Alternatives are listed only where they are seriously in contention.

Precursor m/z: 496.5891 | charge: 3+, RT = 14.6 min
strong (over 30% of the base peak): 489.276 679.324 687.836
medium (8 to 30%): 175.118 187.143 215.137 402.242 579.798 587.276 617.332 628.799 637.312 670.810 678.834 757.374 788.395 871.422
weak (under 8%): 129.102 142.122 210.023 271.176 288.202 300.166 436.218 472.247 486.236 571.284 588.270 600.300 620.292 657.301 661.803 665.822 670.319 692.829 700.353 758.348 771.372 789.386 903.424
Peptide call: ITDRVDGNQSNLR
Confidence: confident, 99%
Modifications: none; Molecular formula: C59H102N22O23; Precursor error: -2.2 ppm; Share of listed intensity explained: 82%; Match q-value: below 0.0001; Protein match: Importin N-terminal domain-containing protein (imb-1, Q9BIB8); Location: 521-533; Protein's organism: Caenorhabditis elegans; Neutral mass: 1486.745 Da; Order not shown by the fragments: R4-V5
Marked peaks: {"y12^2+": 687.836, "y12-NH3^2+": 679.324, "y4": 489.276, "y11^2+": 637.312, "y11-NH3^2+": 628.799, "a2": 187.143, "y1": 175.118, "b8": 871.422, "y10^2+": 579.798, "y3": 402.242, "y5": 617.332, "y7": 788.395, "b2": 215.137, "b7": 757.374, "y12-H2O^2+": 678.834, "b6": 700.353, "y10-NH3^2+": 571.284, "y5-NH3": 600.300, "y2": 288.202, "y8": 903.424, "y5-H2O^2+": 300.166, "y4-NH3": 472.247, "y2-NH3": 271.176, "y7-NH3": 771.372, "b8^2+": 436.218}

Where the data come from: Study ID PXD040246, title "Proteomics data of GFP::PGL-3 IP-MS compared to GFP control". Sample source (organism): Caenorhabditis elegans. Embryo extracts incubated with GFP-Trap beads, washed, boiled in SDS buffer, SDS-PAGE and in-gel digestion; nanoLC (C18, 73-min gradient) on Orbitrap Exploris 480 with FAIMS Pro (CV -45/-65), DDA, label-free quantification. Sample conditions: material: embryos; treatment: heat stress (26 °C); extract: GFP-Trap immunoprecipitation. The digesting enzyme was trypsin. Tandem mass spectra were obtained on Orbitrap Exploris 480 by means of HCD fragmentation.